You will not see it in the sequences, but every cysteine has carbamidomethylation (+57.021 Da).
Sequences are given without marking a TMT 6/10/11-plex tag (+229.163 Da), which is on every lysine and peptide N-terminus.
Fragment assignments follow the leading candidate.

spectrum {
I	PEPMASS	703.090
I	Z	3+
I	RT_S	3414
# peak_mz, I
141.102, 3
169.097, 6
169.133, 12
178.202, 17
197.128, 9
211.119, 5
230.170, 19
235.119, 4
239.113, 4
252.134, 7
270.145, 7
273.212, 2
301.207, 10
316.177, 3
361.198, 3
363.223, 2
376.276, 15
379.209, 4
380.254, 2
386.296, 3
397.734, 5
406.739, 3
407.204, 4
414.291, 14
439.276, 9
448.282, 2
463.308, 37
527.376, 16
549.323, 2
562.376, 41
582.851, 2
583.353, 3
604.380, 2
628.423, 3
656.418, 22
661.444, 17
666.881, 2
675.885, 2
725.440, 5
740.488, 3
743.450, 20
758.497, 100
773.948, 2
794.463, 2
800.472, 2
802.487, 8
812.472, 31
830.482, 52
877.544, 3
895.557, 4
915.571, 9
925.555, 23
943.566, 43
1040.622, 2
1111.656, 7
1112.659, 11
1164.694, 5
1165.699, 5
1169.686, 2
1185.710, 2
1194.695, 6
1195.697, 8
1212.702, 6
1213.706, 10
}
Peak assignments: internal-PA-28 (141.102), internal-PA (169.097), internal-PV-28 (169.133), internal-PV (197.128), internal-TH-28 (211.119), tag ion (230.170), internal-HP (235.119), internal-TH (239.113), internal-PAT-18 (252.134), internal-PAT (270.145), a(1) (273.212), b(1) (301.207), y(1) (376.276), a(2) (386.296), internal-PATH (407.204), b(2) (414.291), y(6)-18^2 (439.276), y(6)^2 (448.282), y(2) (463.308), b(3) (527.376), y(3) (562.376), y(9)^2 (582.851), y(9)^2+i (583.353), a(4) (628.423), b(4) (656.418), y(4) (661.444), b(5)-18 (725.440), y(5)-18 (740.488), b(5) (743.450), y(5) (758.497), a(6) (802.487), b(6)-18 (812.472), b(6) (830.482), y(6)-18 (877.544), y(6) (895.557), a(7) (915.571), b(7)-18 (925.555), b(7) (943.566), b(8) (1040.622), b(9) (1111.656), y(9) (1164.694), y(9)+i (1165.699), b(10)-18 (1194.695), b(10)-18+i (1195.697), b(10) (1212.702)
Candidates, best first:
1) ALLESSLPATHPVVSK | 0.99
Modifications: only the fixed ones
Intensity explained: 89%
Cleavages seen: 15 of 15
Cleavage: one end was not made by the enzyme
Order not shown by the fragments: none

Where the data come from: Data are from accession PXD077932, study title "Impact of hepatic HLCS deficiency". The sample derives from Mus musculus. Conditions of this sample: run type: fraction series; material: liver; genotype: Hlcs floxed; time: 24 h fasted; tmt mix: eGFP-injected control and iCre-injected Hlcs liver knockout; fraction: 11. Digestion: trypsin. Tandem mass spectra were obtained on Orbitrap Fusion Lumos by means of HCD fragmentation.